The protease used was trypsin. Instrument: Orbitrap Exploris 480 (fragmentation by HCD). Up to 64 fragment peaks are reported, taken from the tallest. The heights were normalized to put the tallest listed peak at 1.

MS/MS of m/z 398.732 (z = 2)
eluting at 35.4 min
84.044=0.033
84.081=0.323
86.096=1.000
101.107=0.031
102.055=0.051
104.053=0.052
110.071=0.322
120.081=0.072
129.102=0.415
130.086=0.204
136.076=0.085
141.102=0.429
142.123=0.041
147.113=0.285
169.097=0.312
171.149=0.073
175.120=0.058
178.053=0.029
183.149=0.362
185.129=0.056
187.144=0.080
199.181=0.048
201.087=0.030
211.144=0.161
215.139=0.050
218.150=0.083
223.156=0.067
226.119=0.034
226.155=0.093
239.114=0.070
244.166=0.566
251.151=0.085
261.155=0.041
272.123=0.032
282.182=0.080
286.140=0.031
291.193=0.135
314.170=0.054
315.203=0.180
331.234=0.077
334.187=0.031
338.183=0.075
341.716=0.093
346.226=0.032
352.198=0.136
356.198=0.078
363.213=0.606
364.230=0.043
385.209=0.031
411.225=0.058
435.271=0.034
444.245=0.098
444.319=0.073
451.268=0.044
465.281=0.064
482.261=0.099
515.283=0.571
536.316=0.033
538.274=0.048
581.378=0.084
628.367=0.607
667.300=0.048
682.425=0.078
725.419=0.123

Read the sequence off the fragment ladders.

The 2+ precursor ion, m/z 398.732, has neutral mass 795.449 Da.

y series from the C-terminal end, starting value H2O + H+ (19.018):
y1 147.113: +128.095 = K
y2 244.166: +97.053 = P
y3 315.203: +71.037 = A
y4 444.245: +129.042 = E
y5 515.283: +71.038 = A
y6 628.367: +113.084 = L/I
y7 725.419: +97.052 = P
Interval from the last y ion to the full peptide (MH+): 71.04 = A

The b-ion series, read from the N-terminus, with a start of 1.007 (one proton):
b2 169.097: +168.090 = maybe A + P; order not shown
b3 282.182: +113.085 = L/I
b5 482.261: +200.079 = maybe A + E; order not shown
From the final b ion to the whole peptide (MH+ minus water): 296.19 = a gap (residues unknown)

The peptide in the match is APLAEAPK, at 795.449 Da by calculation. The mass differences alone cannot distinguish L from I.

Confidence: 0.99
Interpreted peaks: y1 at 147.113, y2 at 244.166, y3 at 315.203, y4 at 444.245, y5 at 515.283, y6 at 628.367, y7 at 725.419, y7^2 at 363.213, b2 at 169.097, b3 at 282.182, b5 at 482.261, y1-H2O at 129.102, y1-NH3 at 130.086, y2-H2O at 226.155, a2 at 141.102, int PL-CO at 183.149, int LA at 185.129, int AE at 201.087, int PL at 211.144, int AEA at 272.123, int LAE at 314.170, int LAEA at 385.209, int PLAE at 411.225, E-H2O immonium at 84.044, K-NH3 immonium at 84.081, L/I immonium at 86.096, K immonium at 101.107, E immonium at 102.055